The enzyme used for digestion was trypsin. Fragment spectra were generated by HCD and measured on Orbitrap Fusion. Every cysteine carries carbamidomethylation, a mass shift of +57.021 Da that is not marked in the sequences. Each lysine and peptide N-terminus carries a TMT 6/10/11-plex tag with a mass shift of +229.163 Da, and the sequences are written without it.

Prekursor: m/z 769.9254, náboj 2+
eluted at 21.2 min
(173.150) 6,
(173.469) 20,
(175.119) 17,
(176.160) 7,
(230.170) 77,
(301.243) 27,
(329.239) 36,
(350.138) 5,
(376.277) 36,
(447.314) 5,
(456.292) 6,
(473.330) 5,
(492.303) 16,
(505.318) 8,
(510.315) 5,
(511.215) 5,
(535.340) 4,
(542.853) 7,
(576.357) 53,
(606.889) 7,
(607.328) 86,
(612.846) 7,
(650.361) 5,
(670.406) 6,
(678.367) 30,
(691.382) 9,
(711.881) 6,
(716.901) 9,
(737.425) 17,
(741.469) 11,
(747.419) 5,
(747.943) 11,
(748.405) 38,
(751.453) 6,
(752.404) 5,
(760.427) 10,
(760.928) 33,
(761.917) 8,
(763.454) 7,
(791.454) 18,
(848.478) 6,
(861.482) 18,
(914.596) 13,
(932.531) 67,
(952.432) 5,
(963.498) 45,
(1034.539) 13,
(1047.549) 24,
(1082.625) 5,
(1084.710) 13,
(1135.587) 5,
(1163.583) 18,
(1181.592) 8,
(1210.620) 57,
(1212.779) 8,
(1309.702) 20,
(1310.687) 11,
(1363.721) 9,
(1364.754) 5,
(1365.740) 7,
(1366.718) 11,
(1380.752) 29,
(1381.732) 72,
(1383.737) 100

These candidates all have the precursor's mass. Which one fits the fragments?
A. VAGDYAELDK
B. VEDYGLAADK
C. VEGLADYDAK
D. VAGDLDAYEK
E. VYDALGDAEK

E, VYDALGDAEK. How many b and y ions does each candidate match? 4 for A, 4 for B, 5 for C, 6 for D and 18 for E.

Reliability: 0.99
Identified fragments: {"376.277": "y1", "505.318": "y2", "576.357": "y3", "691.382": "y4", "748.405": "y5", "861.482": "y6", "932.531": "y7", "1047.549": "y8", "1210.620": "y9", "329.239": "b1", "492.303": "b2", "607.328": "b3", "678.367": "b4", "791.454": "b5", "848.478": "b6", "963.498": "b7", "1034.539": "b8", "1163.583": "b9", "301.243": "a1", "763.454": "a5", "1135.587": "a9", "760.928": "prec-18^2", "230.170": "whole tag"}